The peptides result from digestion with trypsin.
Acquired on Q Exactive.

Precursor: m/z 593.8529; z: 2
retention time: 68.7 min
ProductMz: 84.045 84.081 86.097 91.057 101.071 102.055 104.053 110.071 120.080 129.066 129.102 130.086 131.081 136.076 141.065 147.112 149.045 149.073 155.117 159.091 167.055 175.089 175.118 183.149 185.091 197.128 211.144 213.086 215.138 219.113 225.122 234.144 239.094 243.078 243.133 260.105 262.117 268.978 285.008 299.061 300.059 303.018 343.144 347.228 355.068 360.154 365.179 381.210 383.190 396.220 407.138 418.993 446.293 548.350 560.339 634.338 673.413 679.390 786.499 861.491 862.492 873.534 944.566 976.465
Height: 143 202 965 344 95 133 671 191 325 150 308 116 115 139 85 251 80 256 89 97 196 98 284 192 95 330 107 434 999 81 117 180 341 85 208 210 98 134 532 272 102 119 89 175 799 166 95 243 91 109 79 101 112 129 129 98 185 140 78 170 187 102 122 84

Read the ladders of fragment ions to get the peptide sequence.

The neutral mass is 1185.691 Da for the 2+ precursor at m/z 593.8529.

y series (read from the C-terminus; start 19.018, water plus a proton):
y1 147.112: +128.094 = K
y3 347.228: +200.116 = tentatively L/I + S, or T + V, order unknown
y4 446.293: +99.065 = V
y5 560.339: +114.046 = N
y6 673.413: +113.074 = L/I
y7 786.499: +113.086 = L/I
y8 873.534: +87.035 = S
y9 944.566: +71.032 = A
From: last y ion; to: whole peptide (MH+); difference: 242.13 = tentatively E + L/I, or K + N, order unknown

From these steps alone: [242.13 Da]ASLLNV[200.116 Da]K. Read L as L or I.

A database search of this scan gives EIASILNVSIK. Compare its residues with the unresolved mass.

- EI: calculated 242.127, observed 242.13
- SI: calculated 200.116, observed 200.116
Total: 1185.697 Da calculated, 1185.691 Da from the precursor.

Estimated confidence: firm, 99%
Annotated peaks: 147.112 y1, 347.228 y3, 446.293 y4, 560.339 y5, 673.413 y6, 786.499 y7, 873.534 y8, 944.566 y9, 243.133 b2, 129.102 y1-H2O, 130.086 y1-NH3, 225.122 b2-H2O, 383.190 b4-H2O, 102.055 a1, 215.138 a2, 84.045 imm(E-H2O), 84.081 imm(K-NH3), 86.097 imm(L/I)